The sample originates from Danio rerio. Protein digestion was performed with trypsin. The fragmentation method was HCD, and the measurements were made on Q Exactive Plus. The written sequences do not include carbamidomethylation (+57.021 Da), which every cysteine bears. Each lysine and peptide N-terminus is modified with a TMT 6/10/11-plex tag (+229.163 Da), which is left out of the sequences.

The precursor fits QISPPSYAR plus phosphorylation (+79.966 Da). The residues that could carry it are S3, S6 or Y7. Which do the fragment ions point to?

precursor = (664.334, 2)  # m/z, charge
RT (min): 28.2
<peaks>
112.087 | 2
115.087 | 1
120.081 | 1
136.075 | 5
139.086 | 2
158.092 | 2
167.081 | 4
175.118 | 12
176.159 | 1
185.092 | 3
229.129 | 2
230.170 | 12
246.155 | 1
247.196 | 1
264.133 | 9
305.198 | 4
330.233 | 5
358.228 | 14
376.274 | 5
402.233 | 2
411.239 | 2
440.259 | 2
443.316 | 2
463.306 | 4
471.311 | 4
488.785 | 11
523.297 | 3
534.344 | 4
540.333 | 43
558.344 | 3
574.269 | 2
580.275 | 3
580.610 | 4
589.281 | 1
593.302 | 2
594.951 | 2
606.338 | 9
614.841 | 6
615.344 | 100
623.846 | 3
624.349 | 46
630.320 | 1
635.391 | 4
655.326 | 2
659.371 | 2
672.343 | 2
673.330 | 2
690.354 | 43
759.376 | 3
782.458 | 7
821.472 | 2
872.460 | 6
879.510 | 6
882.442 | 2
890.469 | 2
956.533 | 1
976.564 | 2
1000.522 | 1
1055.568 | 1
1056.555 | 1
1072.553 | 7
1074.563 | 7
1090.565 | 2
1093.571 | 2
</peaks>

The site is S3, and the peptide is written QIS(+79.97)PPSYAR. The evidence from y(5) at 593.302 and y(6) at 690.354 fits S3 and not S6. y(5) at 593.302 and y(6) at 690.354 can be matched with the modification on S3, but not with it on Y7.

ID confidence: very strong
Peak assignments: 175.118 = y(1), 246.155 = y(2), 593.302 = y(5), 690.354 = y(6), 358.228 = b(1), 471.311 = b(2), 158.092 = y(1)-NH3, 229.129 = y(2)-NH3, 672.343 = y(6)-H2O, 673.330 = y(6)-NH3, 759.376 = y(7)-H3PO4, 872.460 = y(8)-H3PO4, 540.333 = b(3)-H3PO4, 821.472 = b(6)-H3PO4, 1055.568 = b(8)-H3PO4, 330.233 = a(1), 443.316 = a(2), 615.344 = prec-H3PO4 2+, 655.326 = prec-H2O 2+, 167.081 = int PS-H2O, 185.092 = int PS, 112.087 = imm. R-NH3, 136.075 = imm. Y, 230.170 = intact tag